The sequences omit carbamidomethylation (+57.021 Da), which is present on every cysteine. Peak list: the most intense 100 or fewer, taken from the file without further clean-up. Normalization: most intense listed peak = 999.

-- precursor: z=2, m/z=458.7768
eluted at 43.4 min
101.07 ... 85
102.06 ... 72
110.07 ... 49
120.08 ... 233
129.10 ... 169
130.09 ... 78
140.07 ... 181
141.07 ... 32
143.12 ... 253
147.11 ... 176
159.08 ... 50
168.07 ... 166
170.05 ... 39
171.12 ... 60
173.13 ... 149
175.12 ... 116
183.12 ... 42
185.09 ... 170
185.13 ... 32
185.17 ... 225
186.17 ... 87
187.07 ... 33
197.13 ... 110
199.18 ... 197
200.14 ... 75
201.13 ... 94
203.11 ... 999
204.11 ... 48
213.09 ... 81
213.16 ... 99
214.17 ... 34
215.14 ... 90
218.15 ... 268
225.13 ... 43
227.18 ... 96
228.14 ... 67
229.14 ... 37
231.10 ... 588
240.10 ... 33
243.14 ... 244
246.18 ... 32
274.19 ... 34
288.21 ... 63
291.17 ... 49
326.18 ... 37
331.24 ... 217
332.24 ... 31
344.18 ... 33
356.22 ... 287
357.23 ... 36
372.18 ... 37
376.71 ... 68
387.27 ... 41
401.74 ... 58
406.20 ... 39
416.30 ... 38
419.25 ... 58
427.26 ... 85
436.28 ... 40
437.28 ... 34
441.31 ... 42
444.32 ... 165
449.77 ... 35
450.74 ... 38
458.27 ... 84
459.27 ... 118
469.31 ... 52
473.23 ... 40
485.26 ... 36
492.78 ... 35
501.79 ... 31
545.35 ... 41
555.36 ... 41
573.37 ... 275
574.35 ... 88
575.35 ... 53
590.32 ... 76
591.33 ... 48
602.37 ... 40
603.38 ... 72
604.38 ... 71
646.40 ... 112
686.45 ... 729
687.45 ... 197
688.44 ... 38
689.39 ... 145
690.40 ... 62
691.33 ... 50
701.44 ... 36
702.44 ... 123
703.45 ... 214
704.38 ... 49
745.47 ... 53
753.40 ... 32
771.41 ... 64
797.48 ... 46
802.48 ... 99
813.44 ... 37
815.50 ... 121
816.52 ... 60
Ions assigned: 102.06 [imm E]; 129.10 [y1-H2O]; 130.09 [y1-NH3]; 147.11 [y1]; 200.14 [y2-H2O]; 201.13 [y2-NH3]; 203.11 [a2]; 204.11 [a2 isotope]; 213.09 [b2-H2O]; 218.15 [y2]; 231.10 [b2]; 326.18 [b3-H2O]; 331.24 [y3]; 332.24 [y3 isotope]; 344.18 [b3]; 356.22 [internal LEI]; 357.23 [internal LEI isotope]; 372.18 [internal ELE]; 427.26 [internal EIIA]; 444.32 [y4]; 449.77 [precursor-H2O++]; 469.31 [internal LEII]; 473.23 [b4]; 485.26 [internal ELEI]; 555.36 [y5-H2O]; 573.37 [y5]; 686.45 [y6]; 687.45 [y6 isotope]; 797.48 [y7-H2O]; 815.50 [y7]
Match: TELEIIAK (high, 99%)
Modified residues: none; Formula: C41H73N9O14; Share of listed intensity explained: 48%; Bonds covered: 7 of 7; Protein: Aminopeptidase P family protein (ykvY, A0A1D2LE84); Location: 170-177; Protein's organism: Brochothrix thermosphacta; Order not shown by the fragments: none
Likely also present: GLTVEQVTELRK (3+, m/z 458.27): 171.12 [b2]; 416.30 [y3]; 545.35 [y4]; 646.40 [y5]; 745.47 [y6]

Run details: Experimental condition: material: bacterial cells; medium: meat simulation medium; time: exponential growth phase. Proteins were digested with trypsin. Instrument: Q Exactive HF-X; fragmentation: HCD.